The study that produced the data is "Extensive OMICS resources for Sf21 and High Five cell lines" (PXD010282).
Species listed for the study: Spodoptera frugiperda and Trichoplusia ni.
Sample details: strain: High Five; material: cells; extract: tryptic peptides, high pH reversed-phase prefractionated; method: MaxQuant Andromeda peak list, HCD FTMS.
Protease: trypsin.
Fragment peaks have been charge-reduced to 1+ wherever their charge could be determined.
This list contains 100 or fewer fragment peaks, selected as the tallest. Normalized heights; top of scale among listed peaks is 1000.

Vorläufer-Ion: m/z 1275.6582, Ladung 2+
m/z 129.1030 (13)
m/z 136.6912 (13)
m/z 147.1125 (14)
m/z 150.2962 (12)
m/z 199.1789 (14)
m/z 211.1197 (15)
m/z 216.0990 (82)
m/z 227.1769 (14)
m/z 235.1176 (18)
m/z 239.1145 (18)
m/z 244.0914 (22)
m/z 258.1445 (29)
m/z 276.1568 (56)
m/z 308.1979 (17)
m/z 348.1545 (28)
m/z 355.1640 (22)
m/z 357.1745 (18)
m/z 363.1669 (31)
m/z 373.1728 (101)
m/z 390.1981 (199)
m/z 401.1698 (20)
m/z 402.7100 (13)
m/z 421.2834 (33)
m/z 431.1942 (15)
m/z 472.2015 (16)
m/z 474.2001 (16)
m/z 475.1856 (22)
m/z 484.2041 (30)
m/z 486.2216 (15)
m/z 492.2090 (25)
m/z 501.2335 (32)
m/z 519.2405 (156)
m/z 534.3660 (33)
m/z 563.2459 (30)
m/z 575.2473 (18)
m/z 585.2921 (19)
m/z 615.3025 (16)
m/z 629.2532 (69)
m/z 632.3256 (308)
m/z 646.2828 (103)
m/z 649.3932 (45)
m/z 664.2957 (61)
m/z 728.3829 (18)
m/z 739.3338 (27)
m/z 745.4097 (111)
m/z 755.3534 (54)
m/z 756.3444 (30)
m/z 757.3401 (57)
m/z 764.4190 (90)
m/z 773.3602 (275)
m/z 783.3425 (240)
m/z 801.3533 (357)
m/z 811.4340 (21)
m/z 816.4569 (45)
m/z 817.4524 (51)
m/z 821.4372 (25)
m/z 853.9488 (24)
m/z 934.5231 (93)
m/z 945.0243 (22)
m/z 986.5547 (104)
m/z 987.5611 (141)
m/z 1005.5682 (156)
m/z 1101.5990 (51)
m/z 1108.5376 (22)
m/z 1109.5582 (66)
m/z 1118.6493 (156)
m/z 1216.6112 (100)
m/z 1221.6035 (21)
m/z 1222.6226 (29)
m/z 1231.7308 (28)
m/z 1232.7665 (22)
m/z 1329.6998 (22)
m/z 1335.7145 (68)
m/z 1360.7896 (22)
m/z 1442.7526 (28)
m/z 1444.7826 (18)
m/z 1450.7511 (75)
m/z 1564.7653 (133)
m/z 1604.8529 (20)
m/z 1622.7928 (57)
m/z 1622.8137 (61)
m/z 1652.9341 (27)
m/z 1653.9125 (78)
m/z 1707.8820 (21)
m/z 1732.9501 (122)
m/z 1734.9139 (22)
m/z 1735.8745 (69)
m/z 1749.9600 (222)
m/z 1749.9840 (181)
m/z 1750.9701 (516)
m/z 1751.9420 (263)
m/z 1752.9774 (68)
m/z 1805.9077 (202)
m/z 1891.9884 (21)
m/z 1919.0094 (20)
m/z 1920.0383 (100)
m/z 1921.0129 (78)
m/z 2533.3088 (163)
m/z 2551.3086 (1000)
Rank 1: TNFEATHPPILIDN(deam)GLAILENEK
Confidence: 98%
Alternative assignments: none
Calculated monoisotopic mass: 2549.3013 Da; Precursor error: +0.2 ppm; Explained intensity: 45%; Bond coverage: 19 of 22; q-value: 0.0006; Order taken from the database: T1-N2, P9-I10, G15-L16
What each peak is:
ion	m/z
y1-H2O	129.1030
y1	147.1125
b2	216.0990
y2-H2O	258.1445
y2	276.1568
PPI internal	308.1979
FEA internal	348.1545
LEN internal	357.1745
b3	363.1669
y3-NH3	373.1728
y3	390.1981
IDN(deam)G internal	401.1698
PPIL internal	421.2834
b4-H2O	474.2001
b4-NH3	475.1856
LENE internal	486.2216
b4	492.2090
y4-H2O	501.2335
y4	519.2405
PPILI internal	534.3660
b5	563.2459
y5-NH3	615.3025
y5	632.3256
b6-H2O	646.2828
PPILID internal	649.3932
b6	664.2957
y6-NH3	728.3829
y6	745.4097
a7	773.3602
b7-H2O	783.3425
b7	801.3533
y7	816.4569
y9	986.5547
y10	1101.5990
b10	1108.5376
y11	1216.6112
y12	1329.6998
y13	1442.7526
b14	1564.7653
y15	1652.9341
y16-NH3	1732.9501
y16	1749.9600
b17	1805.9077
b18	1919.0094